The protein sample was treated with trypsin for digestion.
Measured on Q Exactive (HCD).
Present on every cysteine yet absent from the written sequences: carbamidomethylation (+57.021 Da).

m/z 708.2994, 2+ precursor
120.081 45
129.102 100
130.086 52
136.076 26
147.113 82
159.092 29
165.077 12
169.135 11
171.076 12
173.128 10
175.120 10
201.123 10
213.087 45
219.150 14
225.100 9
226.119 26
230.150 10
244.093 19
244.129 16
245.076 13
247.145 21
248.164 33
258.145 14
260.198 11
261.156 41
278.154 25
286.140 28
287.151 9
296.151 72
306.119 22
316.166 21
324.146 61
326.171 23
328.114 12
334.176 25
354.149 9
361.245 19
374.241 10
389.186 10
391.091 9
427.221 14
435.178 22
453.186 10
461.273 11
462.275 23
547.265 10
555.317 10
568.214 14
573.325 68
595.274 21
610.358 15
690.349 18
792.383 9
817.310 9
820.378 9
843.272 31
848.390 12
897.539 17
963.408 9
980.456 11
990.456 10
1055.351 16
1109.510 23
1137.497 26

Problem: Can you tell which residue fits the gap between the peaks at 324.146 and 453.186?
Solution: The gap amounts to 129.040; the matching residue is glutamate (E) at residue mass 129.043.

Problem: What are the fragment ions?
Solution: 147.113 is y1+ +K, 248.164 is y2+ +T, 361.245 is y3+ +L, 573.325 is y5+ +PD, 848.390 is y7+ +CD, 963.408 is y8+ +D, 324.146 is b2+ +HW, 453.186 is b3+ +E, 568.214 is b4+ +D, 843.272 is b6+ +CD, 1055.351 is b8+ +PD, 129.102 is y1-H2O+, 130.086 is y1-NH3+, 230.150 is y2-H2O+, 555.317 is y5-H2O+, 435.178 is b3-H2O+, 296.151 is a2+, 326.171 is int PDL, 328.114 is int DPD, 391.091 is int DCD, 427.221 is int PDLT, 159.092 is Imm-W

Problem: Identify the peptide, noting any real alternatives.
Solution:
* HWEDCDPDLTK, probability 0.99

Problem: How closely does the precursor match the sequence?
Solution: By calculation the m/z is 708.2984, which means an error of +1.4 ppm.

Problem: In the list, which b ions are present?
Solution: b2, b3, b4, b6 and b8.